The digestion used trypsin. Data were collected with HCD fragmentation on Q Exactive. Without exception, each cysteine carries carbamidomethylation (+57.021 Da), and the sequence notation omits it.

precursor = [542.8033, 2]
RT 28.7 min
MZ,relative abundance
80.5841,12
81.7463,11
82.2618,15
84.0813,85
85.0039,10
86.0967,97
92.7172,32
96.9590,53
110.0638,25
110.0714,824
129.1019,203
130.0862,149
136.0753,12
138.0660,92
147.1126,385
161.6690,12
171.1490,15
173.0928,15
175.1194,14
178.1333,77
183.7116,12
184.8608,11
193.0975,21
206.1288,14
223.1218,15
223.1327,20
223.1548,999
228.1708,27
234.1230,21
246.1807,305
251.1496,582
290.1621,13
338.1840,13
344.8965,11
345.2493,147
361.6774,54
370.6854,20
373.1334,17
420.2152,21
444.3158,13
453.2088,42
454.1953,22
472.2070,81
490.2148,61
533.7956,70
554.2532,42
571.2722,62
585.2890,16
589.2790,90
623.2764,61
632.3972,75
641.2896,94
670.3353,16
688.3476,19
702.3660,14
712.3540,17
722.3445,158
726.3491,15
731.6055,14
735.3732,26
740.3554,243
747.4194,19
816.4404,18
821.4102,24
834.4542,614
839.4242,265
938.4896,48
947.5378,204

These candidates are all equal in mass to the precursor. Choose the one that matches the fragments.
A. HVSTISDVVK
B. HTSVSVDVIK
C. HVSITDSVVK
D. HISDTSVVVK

D; HISDTSVVVK.

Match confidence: 0.99
Explained peaks: 223.1548 a2, 110.0714 imm H, 834.4542 y8, 251.1496 b2, 147.1126 y1, 246.1807 y2, 839.4242 b8, 740.3554 b7, 947.5378 y9, 129.1019 y1-18, 722.3445 b7-18, 130.0862 y1-17, 345.2493 y3, 86.0967 imm L/I, 641.2896 b6, 84.0813 imm K-17, 632.3972 y6, 533.7956 p-18^2, 623.2764 b6-18, 361.6774 b7-18^2, 938.4896 b9, 554.2532 b5, 453.2088 b4, 228.1708 y2-18, 821.4102 b8-18, 420.2152 b8^2, 370.6854 b7^2, 747.4194 y7, 816.4404 y8-18, 444.3158 y4, 338.1840 b3